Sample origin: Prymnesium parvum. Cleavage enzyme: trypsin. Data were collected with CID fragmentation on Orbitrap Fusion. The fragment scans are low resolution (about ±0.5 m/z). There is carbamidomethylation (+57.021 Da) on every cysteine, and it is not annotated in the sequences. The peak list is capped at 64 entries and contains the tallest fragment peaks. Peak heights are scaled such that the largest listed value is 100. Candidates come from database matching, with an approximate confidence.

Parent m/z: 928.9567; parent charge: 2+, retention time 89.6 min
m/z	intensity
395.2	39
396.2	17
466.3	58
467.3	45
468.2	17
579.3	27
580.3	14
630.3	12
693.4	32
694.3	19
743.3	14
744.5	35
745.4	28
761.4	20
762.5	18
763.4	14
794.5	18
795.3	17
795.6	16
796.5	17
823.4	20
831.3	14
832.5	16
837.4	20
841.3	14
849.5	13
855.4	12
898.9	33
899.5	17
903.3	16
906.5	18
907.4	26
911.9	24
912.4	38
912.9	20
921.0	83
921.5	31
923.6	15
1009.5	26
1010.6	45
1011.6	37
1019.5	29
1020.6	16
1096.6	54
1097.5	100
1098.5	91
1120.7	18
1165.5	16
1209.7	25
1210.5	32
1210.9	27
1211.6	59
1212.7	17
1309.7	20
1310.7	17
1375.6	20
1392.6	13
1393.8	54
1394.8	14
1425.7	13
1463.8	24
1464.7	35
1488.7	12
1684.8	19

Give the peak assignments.
y3 395.2
y4 466.3
y5 579.3
b6-H2O 630.3
y6 693.4
y6+i 694.3
b7-H2O 743.3
b7-NH3 744.5
b7 761.4
y7 794.5
y9 1009.5
y10 1096.6
y11 1209.7

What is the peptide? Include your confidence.
GQTFDVLSSQTNIAGYR
Assignment confidence: secure